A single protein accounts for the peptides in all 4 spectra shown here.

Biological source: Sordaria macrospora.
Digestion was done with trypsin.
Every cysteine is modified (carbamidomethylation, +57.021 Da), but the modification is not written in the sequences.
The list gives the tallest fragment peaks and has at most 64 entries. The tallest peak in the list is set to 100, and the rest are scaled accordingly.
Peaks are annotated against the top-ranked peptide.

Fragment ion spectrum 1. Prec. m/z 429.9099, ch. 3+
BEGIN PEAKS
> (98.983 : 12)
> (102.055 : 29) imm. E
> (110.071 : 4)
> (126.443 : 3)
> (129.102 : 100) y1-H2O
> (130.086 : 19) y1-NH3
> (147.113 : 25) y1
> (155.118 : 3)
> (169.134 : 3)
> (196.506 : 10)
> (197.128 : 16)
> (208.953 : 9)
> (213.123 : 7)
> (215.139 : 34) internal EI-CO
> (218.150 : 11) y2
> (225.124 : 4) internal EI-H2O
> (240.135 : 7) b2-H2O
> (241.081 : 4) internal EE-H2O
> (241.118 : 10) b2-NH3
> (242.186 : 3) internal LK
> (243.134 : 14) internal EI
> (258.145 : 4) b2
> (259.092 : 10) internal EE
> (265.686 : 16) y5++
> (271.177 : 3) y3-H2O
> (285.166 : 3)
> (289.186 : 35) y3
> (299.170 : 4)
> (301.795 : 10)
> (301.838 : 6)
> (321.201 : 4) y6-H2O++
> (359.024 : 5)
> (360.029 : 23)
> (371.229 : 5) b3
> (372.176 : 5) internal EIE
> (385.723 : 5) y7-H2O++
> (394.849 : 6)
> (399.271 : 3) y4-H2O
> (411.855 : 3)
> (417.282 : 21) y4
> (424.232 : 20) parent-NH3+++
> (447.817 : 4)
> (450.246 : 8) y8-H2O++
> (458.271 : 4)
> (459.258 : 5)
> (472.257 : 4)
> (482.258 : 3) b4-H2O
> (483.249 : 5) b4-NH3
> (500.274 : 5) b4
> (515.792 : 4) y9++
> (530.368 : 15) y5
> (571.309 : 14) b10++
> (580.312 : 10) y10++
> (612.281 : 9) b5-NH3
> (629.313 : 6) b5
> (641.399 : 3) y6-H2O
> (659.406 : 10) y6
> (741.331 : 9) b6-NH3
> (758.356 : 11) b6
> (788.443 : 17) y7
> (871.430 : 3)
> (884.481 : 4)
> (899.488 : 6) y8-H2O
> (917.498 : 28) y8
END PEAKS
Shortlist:
#1 KEIEEELKAAK 99%

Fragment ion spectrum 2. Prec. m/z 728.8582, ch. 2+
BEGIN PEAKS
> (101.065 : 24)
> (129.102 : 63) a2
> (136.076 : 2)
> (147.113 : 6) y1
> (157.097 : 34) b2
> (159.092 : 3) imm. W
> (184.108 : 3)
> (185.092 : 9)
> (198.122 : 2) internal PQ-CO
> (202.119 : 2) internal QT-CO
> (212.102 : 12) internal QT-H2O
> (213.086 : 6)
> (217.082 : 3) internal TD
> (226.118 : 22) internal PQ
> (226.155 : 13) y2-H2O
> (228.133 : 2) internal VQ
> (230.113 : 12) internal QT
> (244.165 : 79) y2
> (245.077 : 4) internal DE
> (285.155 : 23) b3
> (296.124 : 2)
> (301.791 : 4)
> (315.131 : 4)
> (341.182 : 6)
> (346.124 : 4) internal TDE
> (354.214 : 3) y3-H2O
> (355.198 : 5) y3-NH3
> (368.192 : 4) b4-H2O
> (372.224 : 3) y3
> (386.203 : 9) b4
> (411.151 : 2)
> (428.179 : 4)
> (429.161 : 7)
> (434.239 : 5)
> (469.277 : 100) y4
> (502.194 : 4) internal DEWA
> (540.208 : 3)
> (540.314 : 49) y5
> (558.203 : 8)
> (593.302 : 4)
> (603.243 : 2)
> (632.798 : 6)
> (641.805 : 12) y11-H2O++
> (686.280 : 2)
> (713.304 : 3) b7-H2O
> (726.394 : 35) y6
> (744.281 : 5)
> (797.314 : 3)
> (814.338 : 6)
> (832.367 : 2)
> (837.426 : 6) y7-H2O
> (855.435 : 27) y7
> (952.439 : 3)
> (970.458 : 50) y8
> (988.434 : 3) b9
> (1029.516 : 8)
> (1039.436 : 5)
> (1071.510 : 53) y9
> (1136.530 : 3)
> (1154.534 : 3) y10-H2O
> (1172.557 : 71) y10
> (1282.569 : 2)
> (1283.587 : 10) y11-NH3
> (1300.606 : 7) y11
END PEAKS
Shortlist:
#1 GVQTTDEWAPQPK 99%

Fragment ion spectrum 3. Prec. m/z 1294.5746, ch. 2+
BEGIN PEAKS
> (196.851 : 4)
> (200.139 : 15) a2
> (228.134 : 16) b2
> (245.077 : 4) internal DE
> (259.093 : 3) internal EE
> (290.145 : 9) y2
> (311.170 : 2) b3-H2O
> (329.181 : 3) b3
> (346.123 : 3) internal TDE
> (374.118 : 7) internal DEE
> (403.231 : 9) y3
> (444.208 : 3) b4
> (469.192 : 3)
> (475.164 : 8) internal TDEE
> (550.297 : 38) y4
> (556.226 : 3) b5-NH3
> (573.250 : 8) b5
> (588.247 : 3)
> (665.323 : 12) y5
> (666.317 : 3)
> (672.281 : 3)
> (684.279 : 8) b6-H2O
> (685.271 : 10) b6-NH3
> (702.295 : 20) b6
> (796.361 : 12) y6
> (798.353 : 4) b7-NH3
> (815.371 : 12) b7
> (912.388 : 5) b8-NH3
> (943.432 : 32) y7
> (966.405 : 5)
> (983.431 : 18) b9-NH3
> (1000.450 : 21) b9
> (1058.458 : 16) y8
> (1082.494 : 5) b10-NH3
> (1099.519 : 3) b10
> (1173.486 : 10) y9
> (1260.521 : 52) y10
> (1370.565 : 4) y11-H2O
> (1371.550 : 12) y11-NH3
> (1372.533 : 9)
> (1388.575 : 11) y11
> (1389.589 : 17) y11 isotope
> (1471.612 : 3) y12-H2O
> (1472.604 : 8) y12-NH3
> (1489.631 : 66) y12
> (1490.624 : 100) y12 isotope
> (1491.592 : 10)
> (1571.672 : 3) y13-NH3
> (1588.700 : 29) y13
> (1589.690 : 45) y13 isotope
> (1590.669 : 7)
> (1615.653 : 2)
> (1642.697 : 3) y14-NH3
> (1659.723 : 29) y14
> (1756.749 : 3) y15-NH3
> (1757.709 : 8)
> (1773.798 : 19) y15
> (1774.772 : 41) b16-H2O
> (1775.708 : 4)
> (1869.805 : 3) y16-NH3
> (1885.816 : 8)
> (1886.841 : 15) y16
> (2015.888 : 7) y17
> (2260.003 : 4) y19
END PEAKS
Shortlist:
#1 NLTDEELNAVTQSDDFMDFLDR 99%

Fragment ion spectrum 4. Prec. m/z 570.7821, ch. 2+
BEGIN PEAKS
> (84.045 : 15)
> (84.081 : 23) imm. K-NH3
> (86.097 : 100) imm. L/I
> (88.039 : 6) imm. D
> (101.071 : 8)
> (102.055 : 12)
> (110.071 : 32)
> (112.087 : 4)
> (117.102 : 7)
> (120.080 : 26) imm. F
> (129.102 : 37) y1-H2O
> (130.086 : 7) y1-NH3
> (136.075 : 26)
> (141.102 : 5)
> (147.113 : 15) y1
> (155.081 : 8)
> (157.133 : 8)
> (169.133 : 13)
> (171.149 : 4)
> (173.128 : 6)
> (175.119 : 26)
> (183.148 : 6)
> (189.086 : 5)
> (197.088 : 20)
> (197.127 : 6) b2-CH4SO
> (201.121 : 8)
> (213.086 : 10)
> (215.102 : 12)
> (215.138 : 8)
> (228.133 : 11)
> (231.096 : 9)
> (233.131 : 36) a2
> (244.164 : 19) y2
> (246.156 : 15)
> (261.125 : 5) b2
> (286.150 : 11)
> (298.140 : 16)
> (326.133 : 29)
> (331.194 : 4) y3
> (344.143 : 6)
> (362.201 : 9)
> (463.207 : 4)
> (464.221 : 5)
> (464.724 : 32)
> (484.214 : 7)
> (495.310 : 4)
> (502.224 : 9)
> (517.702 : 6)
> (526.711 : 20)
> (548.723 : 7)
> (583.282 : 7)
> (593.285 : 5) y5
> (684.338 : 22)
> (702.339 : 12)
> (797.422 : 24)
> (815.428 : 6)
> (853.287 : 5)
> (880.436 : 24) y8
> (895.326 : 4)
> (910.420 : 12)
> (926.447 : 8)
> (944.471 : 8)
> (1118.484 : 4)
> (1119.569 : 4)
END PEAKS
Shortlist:
#1 M[+15.9949]ISSIDFSPK 99%

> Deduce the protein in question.
Cytoplasmic dynein 1 intermediate chain 2 (SMACR_04637, A0A8S9A4H4).

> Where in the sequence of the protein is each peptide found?
GVQTTDEWAPQPK (144-156), KEIEEELKAAK (194-204), NLTDEELNAVTQSDDFMDFLDR (224-245), MISSIDFSPK (305-314).

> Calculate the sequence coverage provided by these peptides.
56/697 residues (8%).